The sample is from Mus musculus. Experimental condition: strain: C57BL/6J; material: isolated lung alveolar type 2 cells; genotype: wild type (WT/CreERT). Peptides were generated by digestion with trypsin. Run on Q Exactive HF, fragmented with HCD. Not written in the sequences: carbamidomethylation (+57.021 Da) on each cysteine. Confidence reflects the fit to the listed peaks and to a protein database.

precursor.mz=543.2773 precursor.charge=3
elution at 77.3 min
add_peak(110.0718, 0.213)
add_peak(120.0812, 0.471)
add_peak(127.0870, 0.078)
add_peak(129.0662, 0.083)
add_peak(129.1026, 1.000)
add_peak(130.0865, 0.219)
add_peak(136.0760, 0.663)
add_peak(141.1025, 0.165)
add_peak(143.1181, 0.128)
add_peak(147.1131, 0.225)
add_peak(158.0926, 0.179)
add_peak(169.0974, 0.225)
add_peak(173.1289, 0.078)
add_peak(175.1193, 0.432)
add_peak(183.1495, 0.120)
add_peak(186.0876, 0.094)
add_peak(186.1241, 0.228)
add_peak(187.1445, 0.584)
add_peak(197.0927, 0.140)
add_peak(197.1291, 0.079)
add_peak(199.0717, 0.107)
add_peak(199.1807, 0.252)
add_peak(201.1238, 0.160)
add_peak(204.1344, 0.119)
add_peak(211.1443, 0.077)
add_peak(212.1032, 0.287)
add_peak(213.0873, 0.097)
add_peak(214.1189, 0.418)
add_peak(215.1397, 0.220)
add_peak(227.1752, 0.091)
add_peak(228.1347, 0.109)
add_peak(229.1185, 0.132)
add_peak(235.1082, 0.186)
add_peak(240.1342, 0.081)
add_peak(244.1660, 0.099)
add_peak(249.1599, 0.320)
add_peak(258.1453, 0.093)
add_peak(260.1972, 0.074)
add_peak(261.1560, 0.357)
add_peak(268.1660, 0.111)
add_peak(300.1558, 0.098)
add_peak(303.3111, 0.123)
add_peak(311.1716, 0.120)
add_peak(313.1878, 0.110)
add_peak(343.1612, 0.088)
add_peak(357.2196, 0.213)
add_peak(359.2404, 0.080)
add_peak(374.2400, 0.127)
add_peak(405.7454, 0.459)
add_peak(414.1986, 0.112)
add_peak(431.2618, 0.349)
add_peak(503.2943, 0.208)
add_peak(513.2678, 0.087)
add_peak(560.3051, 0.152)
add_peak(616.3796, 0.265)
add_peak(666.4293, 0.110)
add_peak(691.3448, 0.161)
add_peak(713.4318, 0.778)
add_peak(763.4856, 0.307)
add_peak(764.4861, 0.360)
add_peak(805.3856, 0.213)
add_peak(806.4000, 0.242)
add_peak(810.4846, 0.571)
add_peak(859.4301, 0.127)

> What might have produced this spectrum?
VNVEAPNVNMEGLGGK
Confidence in the match: 99%
Competing matches: nothing close

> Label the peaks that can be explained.
129.1026 (y1-H2O); 214.1189 (b2); 261.1560 (y3); 431.2618 (y5); 806.4000 (b8-NH3); 186.1241 (a2); 147.1131 (y1); 130.0865 (y1-NH3); 805.3856 (y8); 691.3448 (y7); 560.3051 (y6); 197.0927 (b2-NH3); 374.2400 (y4); 311.1716 (int PNV); 204.1344 (y2); 414.1986 (int NVEA); 313.1878 (b3); 228.1347 (int GLG); 300.1558 (int VEA); 343.1612 (int NVE); 513.2678 (b5)

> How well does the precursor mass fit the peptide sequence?
+4.0 ppm, based on a calculated m/z of 543.2751.